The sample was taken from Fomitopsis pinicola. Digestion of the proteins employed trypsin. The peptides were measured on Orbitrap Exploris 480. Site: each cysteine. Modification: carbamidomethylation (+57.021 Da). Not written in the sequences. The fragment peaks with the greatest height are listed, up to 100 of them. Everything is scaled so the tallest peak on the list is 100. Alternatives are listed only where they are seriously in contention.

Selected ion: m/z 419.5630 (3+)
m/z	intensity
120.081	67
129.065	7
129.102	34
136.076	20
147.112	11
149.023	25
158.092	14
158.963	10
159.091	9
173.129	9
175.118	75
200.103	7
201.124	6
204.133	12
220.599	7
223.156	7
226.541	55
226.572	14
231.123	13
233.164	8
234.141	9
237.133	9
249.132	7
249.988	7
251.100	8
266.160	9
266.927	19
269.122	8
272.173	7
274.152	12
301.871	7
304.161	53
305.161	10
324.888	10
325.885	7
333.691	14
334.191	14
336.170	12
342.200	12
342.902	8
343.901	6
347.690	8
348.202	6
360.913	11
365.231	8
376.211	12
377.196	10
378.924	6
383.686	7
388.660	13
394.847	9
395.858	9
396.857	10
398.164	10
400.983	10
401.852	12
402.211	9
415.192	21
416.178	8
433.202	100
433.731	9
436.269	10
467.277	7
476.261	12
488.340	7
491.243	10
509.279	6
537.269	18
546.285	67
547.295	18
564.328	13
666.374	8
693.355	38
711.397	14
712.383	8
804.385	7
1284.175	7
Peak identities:
175.118: y1
304.161: y2
433.202: y3
546.285: y4
693.355: y5
266.160: b2
365.231: b3
436.269: b4
564.328: b5
711.397: b6
158.092: y1-NH3
415.192: y3-H2O
416.178: y3-NH3
804.385: y6-NH3
402.211: y6-H2O++
249.132: b2-NH3
348.202: b3-NH3
547.295: b5-NH3
274.152: b5-NH3++
347.690: b6-NH3++
200.103: internal-AQ
237.133: internal-HV
120.081: Imm-F
Call: KHVAQFIEER
Est. probability: 99%
Modified residues: none; Monoisotopic mass: 1255.6673 Da; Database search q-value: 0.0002; Neutral mass: 1255.667 Da; Order taken from the database: K1-H2